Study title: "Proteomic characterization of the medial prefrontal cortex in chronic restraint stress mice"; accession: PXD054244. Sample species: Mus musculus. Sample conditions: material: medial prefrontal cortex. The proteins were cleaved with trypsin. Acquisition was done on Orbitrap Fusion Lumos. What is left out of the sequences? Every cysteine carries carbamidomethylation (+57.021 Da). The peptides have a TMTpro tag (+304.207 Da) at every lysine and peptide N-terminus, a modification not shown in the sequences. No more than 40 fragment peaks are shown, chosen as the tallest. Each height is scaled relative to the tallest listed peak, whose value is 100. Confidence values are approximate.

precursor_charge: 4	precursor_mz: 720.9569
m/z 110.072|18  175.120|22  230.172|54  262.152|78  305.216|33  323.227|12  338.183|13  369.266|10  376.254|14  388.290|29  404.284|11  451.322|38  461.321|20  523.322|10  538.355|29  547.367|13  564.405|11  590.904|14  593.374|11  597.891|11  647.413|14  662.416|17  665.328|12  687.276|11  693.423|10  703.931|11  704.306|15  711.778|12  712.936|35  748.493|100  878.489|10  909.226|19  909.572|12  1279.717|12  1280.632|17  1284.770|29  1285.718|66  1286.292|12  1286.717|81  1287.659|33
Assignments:
* 451.322 = y1 +K
* 538.355 = y2 +S
* 748.493 = y4 +PI
* 590.904 = y5++ +K
* 369.266 = b1++ +K
* 461.321 = b3++ +LA
* 547.367 = b5++ +TA
* 597.891 = b6++ +T
* 662.416 = b7++ +E
* 712.936 = b8++ +T
* 711.778 = b11+++ +YIK
* 703.931 = b8-H2O++
* 305.216 = whole tag
Possible sequences:
- KLATATETYIKPISK - 0.99
Chemical formula: C108[13C]28H230N22[15N]8O35; Theoretical neutral mass: 2879.7842 Da; Precursor error: +5.0 ppm; Intensity explained: 35%; Cleavages seen: 10 of 14; Source protein: Unconventional myosin-Va (Myo5a, Q99104); Organism: Mus musculus